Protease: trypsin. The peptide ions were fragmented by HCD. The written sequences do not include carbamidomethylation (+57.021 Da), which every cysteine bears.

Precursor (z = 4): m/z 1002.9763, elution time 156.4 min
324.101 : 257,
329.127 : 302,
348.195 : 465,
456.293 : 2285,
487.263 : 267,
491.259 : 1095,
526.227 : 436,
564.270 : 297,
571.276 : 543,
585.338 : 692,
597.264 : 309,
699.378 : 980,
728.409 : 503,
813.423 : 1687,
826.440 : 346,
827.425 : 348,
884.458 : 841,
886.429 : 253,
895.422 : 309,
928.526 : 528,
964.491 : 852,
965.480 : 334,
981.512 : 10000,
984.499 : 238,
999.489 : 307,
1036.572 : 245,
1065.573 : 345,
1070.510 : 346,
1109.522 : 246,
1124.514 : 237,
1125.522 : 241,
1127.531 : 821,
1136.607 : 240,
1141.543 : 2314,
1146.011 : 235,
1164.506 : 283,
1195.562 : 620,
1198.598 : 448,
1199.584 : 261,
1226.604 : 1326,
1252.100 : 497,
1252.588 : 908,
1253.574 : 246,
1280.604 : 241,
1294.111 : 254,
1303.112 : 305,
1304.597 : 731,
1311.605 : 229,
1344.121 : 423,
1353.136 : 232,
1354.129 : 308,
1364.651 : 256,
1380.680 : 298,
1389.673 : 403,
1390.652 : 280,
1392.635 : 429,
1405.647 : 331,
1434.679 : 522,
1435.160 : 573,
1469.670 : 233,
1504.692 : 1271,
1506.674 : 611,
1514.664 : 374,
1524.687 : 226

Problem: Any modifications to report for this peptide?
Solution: Yes, report deamidation on N13.

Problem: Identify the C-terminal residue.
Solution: Arginine (R)

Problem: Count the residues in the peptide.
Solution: Its length is 36 residues.

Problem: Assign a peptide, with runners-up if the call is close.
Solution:
1. ELGLREENEGVYN(+0.98)GSWGGRGEVITTYCPANNEPIAR - 99%

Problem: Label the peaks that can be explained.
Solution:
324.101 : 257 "YC internal",
329.127 : 302 "CPA internal",
348.195 : 465 "unassigned",
456.293 : 2285 "y4",
487.263 : 267 "unassigned",
491.259 : 1095 "y9²⁺",
526.227 : 436 "PANNE internal",
564.270 : 297 "b10²⁺",
571.276 : 543 "y10²⁺",
585.338 : 692 "y5",
597.264 : 309 "unassigned",
699.378 : 980 "y6",
728.409 : 503 "unassigned",
813.423 : 1687 "y7",
826.440 : 346 "unassigned",
827.425 : 348 "b7",
884.458 : 841 "y8",
886.429 : 253 "unassigned",
895.422 : 309 "unassigned",
928.526 : 528 "unassigned",
964.491 : 852 "y9-NH3",
965.480 : 334 "unassigned",
981.512 : 10000 "y9",
984.499 : 238 "unassigned",
999.489 : 307 "unassigned",
1036.572 : 245 "unassigned",
1065.573 : 345 "unassigned",
1070.510 : 346 "b9",
1109.522 : 246 "b10-H2O",
1124.514 : 237 "y10-NH3",
1125.522 : 241 "y10-NH3 isotope",
1127.531 : 821 "b10",
1136.607 : 240 "unassigned",
1141.543 : 2314 "y10",
1146.011 : 235 "b21²⁺",
1164.506 : 283 "unassigned",
1195.562 : 620 "b22²⁺",
1198.598 : 448 "unassigned",
1199.584 : 261 "unassigned",
1226.604 : 1326 "b11",
1252.100 : 497 "b23²⁺",
1252.588 : 908 "unassigned",
1253.574 : 246 "unassigned",
1280.604 : 241 "unassigned",
1294.111 : 254 "b24-NH3²⁺",
1303.112 : 305 "unassigned",
1304.597 : 731 "y11",
1311.605 : 229 "unassigned",
1344.121 : 423 "b25-H2O²⁺",
1353.136 : 232 "b25²⁺",
1354.129 : 308 "unassigned",
1364.651 : 256 "unassigned",
1380.680 : 298 "unassigned",
1389.673 : 403 "b12",
1390.652 : 280 "unassigned",
1392.635 : 429 "unassigned",
1405.647 : 331 "y12",
1434.679 : 522 "b26²⁺",
1435.160 : 573 "unassigned",
1469.670 : 233 "unassigned",
1504.692 : 1271 "b13",
1506.674 : 611 "unassigned",
1514.664 : 374 "unassigned",
1524.687 : 226 "unassigned"

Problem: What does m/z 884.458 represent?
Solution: m/z 884.458 is labelled y8, which refers to the last 8 residues (ANNEPIAR), charge 1+.

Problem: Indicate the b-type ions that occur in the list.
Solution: b7, b9, b10, b11, b12, b13, b21, b22, b23, b25 and b26.

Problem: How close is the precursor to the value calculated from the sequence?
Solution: The expected m/z is 1002.9750, making the error +1.3 ppm.